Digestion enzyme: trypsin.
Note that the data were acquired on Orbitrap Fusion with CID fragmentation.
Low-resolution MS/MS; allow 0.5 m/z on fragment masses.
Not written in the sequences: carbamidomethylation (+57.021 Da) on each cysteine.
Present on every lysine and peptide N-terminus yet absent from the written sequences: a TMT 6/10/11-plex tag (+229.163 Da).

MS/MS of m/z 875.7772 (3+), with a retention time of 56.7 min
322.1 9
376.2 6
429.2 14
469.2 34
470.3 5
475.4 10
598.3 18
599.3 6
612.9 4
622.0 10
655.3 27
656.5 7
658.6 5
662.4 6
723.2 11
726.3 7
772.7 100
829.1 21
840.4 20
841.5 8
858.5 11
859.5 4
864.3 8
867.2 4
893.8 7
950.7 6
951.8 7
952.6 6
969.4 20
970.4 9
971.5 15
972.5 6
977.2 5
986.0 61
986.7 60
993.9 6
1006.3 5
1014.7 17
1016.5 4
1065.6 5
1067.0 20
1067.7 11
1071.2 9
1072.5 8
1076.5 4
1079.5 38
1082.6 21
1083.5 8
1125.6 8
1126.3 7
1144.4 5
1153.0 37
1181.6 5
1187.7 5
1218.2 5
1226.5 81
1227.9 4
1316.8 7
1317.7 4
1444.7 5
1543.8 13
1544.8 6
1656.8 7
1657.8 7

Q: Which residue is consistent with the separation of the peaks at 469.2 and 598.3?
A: Gap of 129.1 observed, consistent with residue mass 129.0 for glutamate (E).

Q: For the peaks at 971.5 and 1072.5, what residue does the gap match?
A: The gap is 101.0, which matches threonine (T), residue mass 101.0.

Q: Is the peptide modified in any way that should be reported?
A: None to report.

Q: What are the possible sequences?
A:
* AQPFGQLTDEQVIENAGEFFR, probability 99%

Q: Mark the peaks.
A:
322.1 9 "y2+"
376.2 6 "none"
429.2 14 "b2+"
469.2 34 "y3+"
470.3 5 "y3+ iso1"
475.4 10 "none"
598.3 18 "y4+"
599.3 6 "y4+ iso1"
612.9 4 "none"
622.0 10 "none"
655.3 27 "none"
656.5 7 "none"
658.6 5 "none"
662.4 6 "none"
723.2 11 "b11++"
726.3 7 "y6+"
772.7 100 "b12++"
829.1 21 "b13++"
840.4 20 "y7+"
841.5 8 "none"
858.5 11 "b6+"
859.5 4 "b6+ iso1"
864.3 8 "none"
867.2 4 "none"
893.8 7 "none"
950.7 6 "b15++"
951.8 7 "none"
952.6 6 "none"
969.4 20 "y8+"
970.4 9 "y8+ iso1"
971.5 15 "b7+"
972.5 6 "b7+ iso1"
977.2 5 "none"
986.0 61 "b16++"
986.7 60 "none"
993.9 6 "none"
1006.3 5 "none"
1014.7 17 "b17++"
1016.5 4 "none"
1065.6 5 "y9-NH3+"
1067.0 20 "none"
1067.7 11 "none"
1071.2 9 "none"
1072.5 8 "b8+"
1076.5 4 "none"
1079.5 38 "b18++"
1082.6 21 "y9+"
1083.5 8 "y9+ iso1"
1125.6 8 "none"
1126.3 7 "none"
1144.4 5 "none"
1153.0 37 "b19++"
1181.6 5 "y10+"
1187.7 5 "b9+"
1218.2 5 "none"
1226.5 81 "b20++"
1227.9 4 "none"
1316.8 7 "b10+"
1317.7 4 "b10+ iso1"
1444.7 5 "b11+"
1543.8 13 "b12+"
1544.8 6 "b12+ iso1"
1656.8 7 "b13+"
1657.8 7 "b13+ iso1"

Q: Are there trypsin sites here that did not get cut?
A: Missed cleavages: none.

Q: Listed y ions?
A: y2, y3, y4, y6, y7, y8, y9 and y10.